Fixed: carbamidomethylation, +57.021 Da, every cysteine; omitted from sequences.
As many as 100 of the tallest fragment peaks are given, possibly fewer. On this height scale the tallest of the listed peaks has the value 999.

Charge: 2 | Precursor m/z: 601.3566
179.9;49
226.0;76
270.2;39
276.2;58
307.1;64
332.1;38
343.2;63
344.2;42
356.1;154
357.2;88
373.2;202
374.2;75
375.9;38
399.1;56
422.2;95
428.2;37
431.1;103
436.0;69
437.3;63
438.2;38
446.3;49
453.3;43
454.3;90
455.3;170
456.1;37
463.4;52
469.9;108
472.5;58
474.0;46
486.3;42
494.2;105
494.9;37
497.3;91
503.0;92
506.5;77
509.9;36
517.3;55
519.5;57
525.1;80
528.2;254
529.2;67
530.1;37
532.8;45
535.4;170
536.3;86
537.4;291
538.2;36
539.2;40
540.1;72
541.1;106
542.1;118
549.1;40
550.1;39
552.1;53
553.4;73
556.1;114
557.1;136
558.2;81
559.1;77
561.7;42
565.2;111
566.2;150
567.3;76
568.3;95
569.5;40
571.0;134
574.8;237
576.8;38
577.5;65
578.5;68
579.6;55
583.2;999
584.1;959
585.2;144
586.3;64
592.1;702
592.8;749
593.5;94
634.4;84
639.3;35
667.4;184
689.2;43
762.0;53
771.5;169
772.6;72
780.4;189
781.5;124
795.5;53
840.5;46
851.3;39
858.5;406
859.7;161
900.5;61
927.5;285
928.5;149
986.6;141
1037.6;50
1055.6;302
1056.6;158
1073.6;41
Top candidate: TNKSHVIFKK
Chance of being right: 99%
Modifications: none; Calculated mass: 1200.6979 Da; Error: +0.6 ppm; Explained intensity: 31%; Backbone bonds with an ion: 8 of 9; Precursor neutral mass: 1200.699 Da; Order taken from the database: T1-N2
Fragment ions: b3 (344.2), y3 (422.2), b4 (431.1), y4 (535.4), b5 (568.3), precursor-H2O²⁺ (592.8), y5 (634.4), b6 (667.4), y6 (771.5), y6+i (772.6), b7 (780.4), b7+i (781.5), y7-H2O (840.5), y7 (858.5), y7+i (859.7), b8 (927.5), b8+i (928.5), y8 (986.6), b9-H2O (1037.6), b9 (1055.6), b9+i (1056.6)

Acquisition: Origin (species): Rattus norvegicus. The study tests whether topical eye drops of DHED, a retina-targeted prodrug of 17β-estradiol, protect visual function and the retinal proteome after optic nerve crush in ovariectomized middle-aged female Brown Norway rats. Retinas from crushed and contralateral eyes of sham-operated rats, crushed eyes of ovariectomized rats given DHED or vehicle, and retinas of young intact females as a reference were analysed by label-free shotgun proteomics. Experimental condition: strain: Brown Norway; material: retina. The enzyme used for digestion was trypsin. Mass spectrometer: LTQ Orbitrap Velos. Low-resolution MS/MS; allow 0.5 m/z on fragment masses.